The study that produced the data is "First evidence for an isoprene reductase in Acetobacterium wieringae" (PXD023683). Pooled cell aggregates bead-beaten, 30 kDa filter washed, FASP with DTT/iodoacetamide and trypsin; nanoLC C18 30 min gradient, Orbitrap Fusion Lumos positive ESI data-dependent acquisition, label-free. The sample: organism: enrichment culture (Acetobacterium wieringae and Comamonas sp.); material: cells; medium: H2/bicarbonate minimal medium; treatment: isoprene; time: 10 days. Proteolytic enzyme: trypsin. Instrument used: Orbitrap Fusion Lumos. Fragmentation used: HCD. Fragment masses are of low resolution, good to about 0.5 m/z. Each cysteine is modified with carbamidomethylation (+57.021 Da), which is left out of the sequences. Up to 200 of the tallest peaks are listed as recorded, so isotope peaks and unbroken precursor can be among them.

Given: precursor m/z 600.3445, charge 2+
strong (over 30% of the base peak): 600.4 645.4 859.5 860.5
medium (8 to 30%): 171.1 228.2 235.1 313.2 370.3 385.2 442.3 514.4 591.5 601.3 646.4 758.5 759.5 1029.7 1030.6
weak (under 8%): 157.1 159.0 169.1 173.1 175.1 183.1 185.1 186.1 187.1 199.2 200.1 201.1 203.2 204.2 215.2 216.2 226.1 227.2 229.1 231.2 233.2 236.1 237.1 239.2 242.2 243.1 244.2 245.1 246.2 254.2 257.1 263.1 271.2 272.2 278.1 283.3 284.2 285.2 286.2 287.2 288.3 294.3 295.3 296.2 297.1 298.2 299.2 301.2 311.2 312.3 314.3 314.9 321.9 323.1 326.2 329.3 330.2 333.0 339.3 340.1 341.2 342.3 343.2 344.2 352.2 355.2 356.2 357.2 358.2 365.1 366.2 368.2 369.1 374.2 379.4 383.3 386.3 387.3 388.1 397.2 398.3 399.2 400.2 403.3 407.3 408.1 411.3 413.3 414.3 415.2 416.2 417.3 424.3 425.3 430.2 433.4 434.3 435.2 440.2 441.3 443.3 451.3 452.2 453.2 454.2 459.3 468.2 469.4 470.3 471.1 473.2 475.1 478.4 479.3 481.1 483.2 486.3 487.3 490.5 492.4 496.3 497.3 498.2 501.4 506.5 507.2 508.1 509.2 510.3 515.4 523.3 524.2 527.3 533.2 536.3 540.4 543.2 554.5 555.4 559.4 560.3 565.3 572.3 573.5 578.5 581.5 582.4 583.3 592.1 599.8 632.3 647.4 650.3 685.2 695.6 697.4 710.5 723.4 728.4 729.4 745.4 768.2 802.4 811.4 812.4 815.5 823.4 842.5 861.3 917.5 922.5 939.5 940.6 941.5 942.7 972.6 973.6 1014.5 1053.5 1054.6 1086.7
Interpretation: GLGITIMEPLR
How sure: 99%
Modified residues: none | Calculated monoisotopic mass: 1198.6744 Da | Bonds covered: 8 of 10 | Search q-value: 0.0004 | Neutral mass: 1198.674 Da | Order taken from the database: G1-L2, L10-R11
Matched peaks: 171.1 [b2]; 228.2 [b3]; 288.3 [y2]; 313.2 [a4]; 341.2 [b4]; 385.2 [y3]; 386.3 [y3 isotope]; 424.3 [b5-H2O]; 442.3 [b5]; 514.4 [y4]; 555.4 [b6]; 591.5 [prec-H2O^2+]; 645.4 [y5]; 646.4 [y5 isotope]; 758.5 [y6]; 759.5 [y6 isotope]; 815.5 [b8]; 859.5 [y7]; 860.5 [y7 isotope]; 972.6 [y8]; 973.6 [y8 isotope]; 1029.7 [y9]; 1030.6 [y9 isotope]